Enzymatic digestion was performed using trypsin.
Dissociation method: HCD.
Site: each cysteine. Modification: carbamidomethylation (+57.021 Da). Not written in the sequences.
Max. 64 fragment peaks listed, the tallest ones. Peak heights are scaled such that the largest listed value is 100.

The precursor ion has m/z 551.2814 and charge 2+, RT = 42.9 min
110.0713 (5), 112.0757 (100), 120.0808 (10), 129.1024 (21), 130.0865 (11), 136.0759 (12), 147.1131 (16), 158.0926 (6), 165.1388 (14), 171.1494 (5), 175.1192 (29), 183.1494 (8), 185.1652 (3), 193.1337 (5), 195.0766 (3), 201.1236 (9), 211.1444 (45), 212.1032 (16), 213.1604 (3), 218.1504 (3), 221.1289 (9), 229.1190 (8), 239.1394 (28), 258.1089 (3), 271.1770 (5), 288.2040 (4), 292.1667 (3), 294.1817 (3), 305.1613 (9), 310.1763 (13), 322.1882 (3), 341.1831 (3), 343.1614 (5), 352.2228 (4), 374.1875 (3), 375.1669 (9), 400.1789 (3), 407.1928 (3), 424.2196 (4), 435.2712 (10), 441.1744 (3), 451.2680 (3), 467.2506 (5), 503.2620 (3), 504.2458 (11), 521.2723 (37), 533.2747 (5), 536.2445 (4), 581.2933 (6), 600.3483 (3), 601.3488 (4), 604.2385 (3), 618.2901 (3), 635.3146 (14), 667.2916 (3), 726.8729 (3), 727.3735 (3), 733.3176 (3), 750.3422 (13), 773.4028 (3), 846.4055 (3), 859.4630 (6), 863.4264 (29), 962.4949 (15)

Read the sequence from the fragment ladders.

The precursor sits at m/z 551.2814 with charge 2+, so the neutral mass is 1100.548 Da.

y ions read from the C-terminal end; the starting point is water plus a proton (19.018):
y1 147.1131: +128.0953 = K
y2 310.1763: +163.0632 = Y
y3 424.2196: +114.0433 = N
y4 521.2723: +97.0527 = P
y5 635.3146: +114.0423 = N
y6 750.3422: +115.0276 = D
y7 863.4264: +113.0842 = L/I
y8 962.4949: +99.0685 = V
Whole peptide (MH+) minus the last y ion: 139.06 = P with the terminal +42.01

Reading from the N-terminal end, the b series starts at a proton (1.007):
b? 239.1394: +238.1321 = an unread stretch
b? 352.2228: +113.0834 = L/I
b? 467.2506: +115.0278 = D
b? 581.2933: +114.0427 = N

Spectrum assigned to [Acetyl]-PVIDNPNYK (calc. 1100.550 Da). Telling L from I takes more than these masses.

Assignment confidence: 0.99
What each peak is: 112.0757 is a1 | 129.1024 is y1-H2O | 130.0865 is y1-NH3 | 136.0759 is immonium Y | 147.1131 is y1 | 185.1652 is int. VI-CO | 201.1236 is int. ID-CO | 211.1444 is a2 | 212.1032 is int. NP | 213.1604 is int. VI | 221.1289 is b2-H2O | 229.1190 is int. ID | 239.1394 is b2 | 292.1667 is y2-H2O | 310.1763 is y2 | 343.1614 is int. IDN | 352.2228 is b3 | 375.1669 is int. PNY | 407.1928 is y3-NH3 | 424.2196 is y3 | 441.1744 is int. DNPN | 467.2506 is b4 | 503.2620 is y4-H2O | 504.2458 is y4-NH3 | 521.2723 is y4 | 581.2933 is b5 | 618.2901 is y5-NH3 | 635.3146 is y5 | 733.3176 is y6-NH3 | 750.3422 is y6 | 846.4055 is y7-NH3 | 863.4264 is y7 | 962.4949 is y8